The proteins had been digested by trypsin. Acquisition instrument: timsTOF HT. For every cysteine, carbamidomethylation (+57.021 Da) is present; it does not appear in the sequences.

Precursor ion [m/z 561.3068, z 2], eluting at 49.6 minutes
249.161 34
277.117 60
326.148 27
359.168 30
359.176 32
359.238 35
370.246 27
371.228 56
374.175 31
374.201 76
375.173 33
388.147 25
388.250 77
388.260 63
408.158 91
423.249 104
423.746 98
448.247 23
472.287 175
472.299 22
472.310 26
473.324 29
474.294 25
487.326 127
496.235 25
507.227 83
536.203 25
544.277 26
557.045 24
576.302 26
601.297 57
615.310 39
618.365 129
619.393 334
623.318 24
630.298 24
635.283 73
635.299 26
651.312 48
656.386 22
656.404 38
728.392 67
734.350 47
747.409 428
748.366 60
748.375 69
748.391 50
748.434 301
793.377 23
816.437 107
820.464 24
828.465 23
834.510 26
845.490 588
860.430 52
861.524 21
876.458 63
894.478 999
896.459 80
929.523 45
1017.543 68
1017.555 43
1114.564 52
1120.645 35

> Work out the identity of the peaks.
{"388.260": "y3", "487.326": "y4", "618.365": "y5", "747.409": "y6", "374.201": "y6^2", "894.478": "y7", "635.283": "b5", "734.350": "b6", "370.246": "y3-H2O", "371.228": "y3-NH3", "876.458": "y7-H2O", "359.176": "MVQ internal", "408.158": "FEM internal", "507.227": "FEMV internal"}

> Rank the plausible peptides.
NIFEMVQLK, confident
Probable second peptide in the scan: YLPEFIALR, 2+, precursor 561.32. Ions: y3 359.238, y5 619.393, y6 748.434, y7 845.490